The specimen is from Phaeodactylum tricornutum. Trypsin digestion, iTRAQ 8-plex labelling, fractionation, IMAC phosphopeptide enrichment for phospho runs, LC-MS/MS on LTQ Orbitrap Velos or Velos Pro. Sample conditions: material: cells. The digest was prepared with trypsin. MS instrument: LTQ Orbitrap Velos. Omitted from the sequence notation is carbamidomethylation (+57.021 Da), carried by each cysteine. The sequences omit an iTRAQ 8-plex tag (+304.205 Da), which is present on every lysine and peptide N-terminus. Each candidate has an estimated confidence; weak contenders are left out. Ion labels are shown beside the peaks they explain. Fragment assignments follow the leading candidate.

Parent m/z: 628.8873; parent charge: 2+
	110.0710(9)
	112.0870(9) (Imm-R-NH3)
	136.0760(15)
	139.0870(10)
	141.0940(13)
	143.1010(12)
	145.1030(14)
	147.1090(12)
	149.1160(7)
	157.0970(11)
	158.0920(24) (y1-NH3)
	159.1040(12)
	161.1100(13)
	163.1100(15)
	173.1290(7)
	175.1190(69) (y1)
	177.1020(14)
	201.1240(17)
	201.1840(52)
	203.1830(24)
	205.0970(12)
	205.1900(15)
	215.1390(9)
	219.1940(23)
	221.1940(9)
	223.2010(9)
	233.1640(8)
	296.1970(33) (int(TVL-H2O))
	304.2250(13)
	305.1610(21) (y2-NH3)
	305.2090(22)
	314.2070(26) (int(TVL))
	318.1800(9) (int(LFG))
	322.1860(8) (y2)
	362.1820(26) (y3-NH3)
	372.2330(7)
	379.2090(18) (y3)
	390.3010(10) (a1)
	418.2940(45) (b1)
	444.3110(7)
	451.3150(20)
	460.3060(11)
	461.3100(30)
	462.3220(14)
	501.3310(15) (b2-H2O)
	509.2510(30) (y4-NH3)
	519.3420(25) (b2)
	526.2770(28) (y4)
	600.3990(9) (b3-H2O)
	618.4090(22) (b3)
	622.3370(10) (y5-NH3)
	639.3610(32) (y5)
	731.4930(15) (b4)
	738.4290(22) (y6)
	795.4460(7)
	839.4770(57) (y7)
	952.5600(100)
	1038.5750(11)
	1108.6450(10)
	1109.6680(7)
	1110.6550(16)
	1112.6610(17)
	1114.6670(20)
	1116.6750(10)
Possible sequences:
* LTVLFGFR, probability 99%
PTMs: only the fixed ones; Calculated mass: 1255.7595 Da; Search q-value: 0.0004; Taxon: Phaeodactylum tricornutum